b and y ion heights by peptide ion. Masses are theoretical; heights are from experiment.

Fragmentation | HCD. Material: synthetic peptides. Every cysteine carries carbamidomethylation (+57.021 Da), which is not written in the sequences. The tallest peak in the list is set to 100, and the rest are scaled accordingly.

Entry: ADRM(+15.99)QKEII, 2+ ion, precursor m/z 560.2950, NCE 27
132.102	5	y(1)
245.186	18	y(2)
373.684	5	b(6)++
438.206	52	b(7)++
467.263	7	y(7)++
494.748	100	b(8)++
618.266	11	b(5)
746.361	14	b(6)
875.404	20	b(7)

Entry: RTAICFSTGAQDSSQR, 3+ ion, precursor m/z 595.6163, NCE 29
175.119	13	y(1)
301.658	26	b(5)++
303.178	9	y(2)
329.193	11	b(3)
360.667	11	y(6)++
375.192	10	b(6)++
390.210	17	y(3)
396.186	8	y(7)++
418.708	12	b(7)++
424.696	3	y(8)++
442.277	62	b(4)
475.220	10	y(9)++
477.242	61	y(4)
497.742	6	b(9)++
518.736	4	y(10)++
533.261	5	b(10)++
592.269	100	y(5)
592.271	100	y(11)++
602.308	93	b(5)
654.804	4	b(12)++
720.327	85	y(6)
728.828	2	y(13)++
749.376	69	b(6)
791.364	39	y(7)
836.408	44	b(7)
848.386	89	y(8)
937.456	19	b(8)
949.433	46	y(9)
994.477	26	b(9)
1036.465	21	y(10)
1065.515	18	b(10)
1183.534	6	y(11)

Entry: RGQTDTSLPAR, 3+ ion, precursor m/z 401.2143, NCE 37
172.108	13	y(3)++
175.119	68	y(1)
214.130	12	b(2)
222.122	1	b(4)++
228.650	1	y(4)++
246.156	15	y(2)
322.690	1	y(6)++
330.159	1	b(6)++
342.188	18	b(3)
343.209	100	y(3)
443.236	13	b(4)
456.293	17	y(4)
543.325	25	y(5)
558.263	46	b(5)
644.373	20	y(6)
659.311	6	b(6)
746.343	10	b(7)
759.400	1	y(7)

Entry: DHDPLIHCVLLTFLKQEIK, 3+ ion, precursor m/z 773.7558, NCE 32
147.113	40	y(1)
253.093	100	b(2)
260.197	20	y(2)
368.120	62	b(3)
494.719	25	b(8)++
517.298	20	y(4)
544.253	15	b(9)++
578.257	16	b(5)
645.393	23	y(5)
691.341	19	b(6)
905.545	31	y(7)
976.574	21	y(16)++
1006.593	44	y(8)
1119.677	22	y(9)
1232.761	25	y(10)
1491.860	21	y(12)